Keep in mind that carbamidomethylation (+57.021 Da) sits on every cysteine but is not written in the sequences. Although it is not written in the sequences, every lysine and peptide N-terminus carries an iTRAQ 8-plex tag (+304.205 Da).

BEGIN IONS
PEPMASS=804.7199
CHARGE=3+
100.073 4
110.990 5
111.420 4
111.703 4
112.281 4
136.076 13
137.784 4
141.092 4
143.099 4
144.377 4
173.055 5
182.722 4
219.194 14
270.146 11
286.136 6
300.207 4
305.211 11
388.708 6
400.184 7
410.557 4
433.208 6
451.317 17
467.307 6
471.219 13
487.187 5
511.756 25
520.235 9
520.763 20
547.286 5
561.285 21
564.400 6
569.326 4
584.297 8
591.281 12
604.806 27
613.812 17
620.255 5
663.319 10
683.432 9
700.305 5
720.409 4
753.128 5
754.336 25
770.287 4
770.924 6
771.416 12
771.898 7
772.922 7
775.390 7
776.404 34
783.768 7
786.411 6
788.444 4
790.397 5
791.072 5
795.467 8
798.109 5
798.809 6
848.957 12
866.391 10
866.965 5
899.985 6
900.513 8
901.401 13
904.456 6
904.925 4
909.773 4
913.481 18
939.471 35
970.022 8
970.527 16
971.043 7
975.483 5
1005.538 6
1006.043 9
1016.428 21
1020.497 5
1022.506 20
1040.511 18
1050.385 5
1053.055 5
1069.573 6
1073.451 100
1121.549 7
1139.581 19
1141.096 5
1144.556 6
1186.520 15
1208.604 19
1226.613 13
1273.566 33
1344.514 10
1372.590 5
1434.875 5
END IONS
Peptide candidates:
* ENDIYTVSLGDFYAEESR | confident
Modified residues: only the fixed ones
Precursor error: -2.4 ppm
Organism: Phaeodactylum tricornutum
Measured neutral mass: 2411.138 Da
What each peak is:
ion	m/z
imm(Y)	136.08
internal GD	173.06
internal LGD	286.14
tag ion	305.21
internal LGDF	433.21
y4	520.24
b3	663.32
y6	754.34
b4	776.40
y7	901.40
b5	939.47
y8	1016.43
b6-18	1022.51
b6	1040.51
y9	1073.45
b7	1139.58
y10	1186.52
b8-18	1208.60
b8	1226.61
y11	1273.57

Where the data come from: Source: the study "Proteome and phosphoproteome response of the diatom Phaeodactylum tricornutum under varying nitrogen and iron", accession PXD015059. The sample comes from Phaeodactylum tricornutum. The digesting enzyme was trypsin. The peptides were measured on LTQ Orbitrap Velos.